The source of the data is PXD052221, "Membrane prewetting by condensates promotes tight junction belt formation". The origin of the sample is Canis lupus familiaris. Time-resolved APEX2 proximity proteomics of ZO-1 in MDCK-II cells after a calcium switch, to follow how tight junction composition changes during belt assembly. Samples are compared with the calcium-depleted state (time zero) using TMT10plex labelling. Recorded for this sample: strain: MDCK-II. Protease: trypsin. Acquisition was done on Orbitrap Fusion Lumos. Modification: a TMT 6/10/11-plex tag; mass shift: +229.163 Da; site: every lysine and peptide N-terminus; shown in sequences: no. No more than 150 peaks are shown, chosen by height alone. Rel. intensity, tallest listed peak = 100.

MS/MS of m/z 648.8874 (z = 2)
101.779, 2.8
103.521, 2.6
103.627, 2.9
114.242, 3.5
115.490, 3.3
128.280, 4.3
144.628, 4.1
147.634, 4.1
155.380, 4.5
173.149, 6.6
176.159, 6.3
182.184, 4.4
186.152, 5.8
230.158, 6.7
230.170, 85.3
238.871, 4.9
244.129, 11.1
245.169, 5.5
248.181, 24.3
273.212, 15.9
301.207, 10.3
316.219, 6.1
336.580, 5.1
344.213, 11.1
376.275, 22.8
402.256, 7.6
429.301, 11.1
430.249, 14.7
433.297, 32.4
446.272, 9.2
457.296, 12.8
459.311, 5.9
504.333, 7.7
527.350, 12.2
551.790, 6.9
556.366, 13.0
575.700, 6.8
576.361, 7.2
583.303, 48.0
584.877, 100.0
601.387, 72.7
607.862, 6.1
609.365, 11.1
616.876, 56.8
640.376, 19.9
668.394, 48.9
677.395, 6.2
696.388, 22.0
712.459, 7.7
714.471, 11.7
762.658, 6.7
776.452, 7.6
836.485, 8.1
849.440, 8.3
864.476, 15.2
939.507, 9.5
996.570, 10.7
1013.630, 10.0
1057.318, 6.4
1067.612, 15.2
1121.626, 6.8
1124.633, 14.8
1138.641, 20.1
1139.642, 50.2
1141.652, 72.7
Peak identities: 376.28 y1, 433.30 y2, 504.33 y3, 601.39 y4, 714.47 y5, 996.57 y7, 301.21 b1, 430.25 b2, 583.30 b3, 696.39 b4, 864.48 b6, 273.21 a1, 402.26 a2, 668.39 a4, 836.49 a6, 640.38 p-NH3^2, 230.17 intact tag
Possible sequences: {"AEH[Oxidation]IPAGK": "fairly high, 90%"}
Mods: oxidation on H3
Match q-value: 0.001
From protein: PDZ and LIM domain 5 (PDLIM5, A0A8C0T5B6)
Location: 447-454
Species: Canis lupus
Neutral mass: 1295.760 Da
Order not fixed by the main ion series: none